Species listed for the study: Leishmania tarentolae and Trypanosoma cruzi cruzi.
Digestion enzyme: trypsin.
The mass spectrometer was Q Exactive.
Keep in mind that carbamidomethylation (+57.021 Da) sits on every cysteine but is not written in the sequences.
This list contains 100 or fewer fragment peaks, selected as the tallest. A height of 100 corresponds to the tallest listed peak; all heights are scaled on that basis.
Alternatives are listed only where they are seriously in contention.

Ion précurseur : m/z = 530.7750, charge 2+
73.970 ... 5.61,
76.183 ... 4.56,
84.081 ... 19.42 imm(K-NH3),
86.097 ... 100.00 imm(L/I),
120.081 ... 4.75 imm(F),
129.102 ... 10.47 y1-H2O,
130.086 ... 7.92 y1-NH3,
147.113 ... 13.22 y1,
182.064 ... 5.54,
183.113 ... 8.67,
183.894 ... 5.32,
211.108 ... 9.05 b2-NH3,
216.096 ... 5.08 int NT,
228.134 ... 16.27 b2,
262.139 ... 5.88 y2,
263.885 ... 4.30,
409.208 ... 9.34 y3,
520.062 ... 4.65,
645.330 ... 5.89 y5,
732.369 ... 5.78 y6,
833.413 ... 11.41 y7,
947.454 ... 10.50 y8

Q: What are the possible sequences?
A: LNTSHVFDK
Confidence in the match: 99%

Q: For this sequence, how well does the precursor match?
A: Theoretical m/z 530.7747; mass error +0.5 ppm.